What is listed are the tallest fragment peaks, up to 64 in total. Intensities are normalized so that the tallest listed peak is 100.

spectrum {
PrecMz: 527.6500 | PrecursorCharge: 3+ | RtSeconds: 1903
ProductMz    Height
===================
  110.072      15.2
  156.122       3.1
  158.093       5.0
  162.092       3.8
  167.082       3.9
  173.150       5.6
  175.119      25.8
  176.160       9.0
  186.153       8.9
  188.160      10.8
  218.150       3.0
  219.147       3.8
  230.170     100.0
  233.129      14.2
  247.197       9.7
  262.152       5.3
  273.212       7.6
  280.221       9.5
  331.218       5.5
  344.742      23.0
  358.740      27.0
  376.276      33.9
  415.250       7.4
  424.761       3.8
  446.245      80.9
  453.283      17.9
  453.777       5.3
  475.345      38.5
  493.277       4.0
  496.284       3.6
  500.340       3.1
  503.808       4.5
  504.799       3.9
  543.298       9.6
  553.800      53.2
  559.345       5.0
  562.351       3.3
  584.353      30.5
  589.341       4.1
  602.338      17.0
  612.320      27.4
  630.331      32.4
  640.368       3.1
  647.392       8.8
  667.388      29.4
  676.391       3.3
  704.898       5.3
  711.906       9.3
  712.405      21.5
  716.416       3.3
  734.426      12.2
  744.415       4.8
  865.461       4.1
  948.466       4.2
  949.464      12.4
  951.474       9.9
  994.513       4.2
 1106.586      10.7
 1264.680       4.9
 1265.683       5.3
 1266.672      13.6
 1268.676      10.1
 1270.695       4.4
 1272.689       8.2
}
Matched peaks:
376.276  y1
475.345  y2
647.392  y4
734.426  y5
865.461  y6
994.513  y7
358.740  b2^2
496.284  b5^2
1106.586  b6
553.800  b6^2
716.416  y5-H2O
415.250  b3-H2O^2
230.170  cleaved tag
Putative IDs:
  [+229.1629]-K[+229.1629]EMSGDVK[+229.1629] (confidence 0.99)
Modifications: a TMT 6/10/11-plex tag on the N-terminus, a TMT 6/10/11-plex tag on K1 and a TMT 6/10/11-plex tag on K8
Share of listed intensity explained: 35%
From protein: Annexin A6 (Anxa6, P14824)
Location: 580-587
Protein's organism: Mus musculus
Measured neutral mass: 1579.928 Da

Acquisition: Material from Mus musculus was analysed. Experimental condition: material: skeletal muscle. The peptides come from proteins digested with trypsin. Acquired on Q Exactive HF.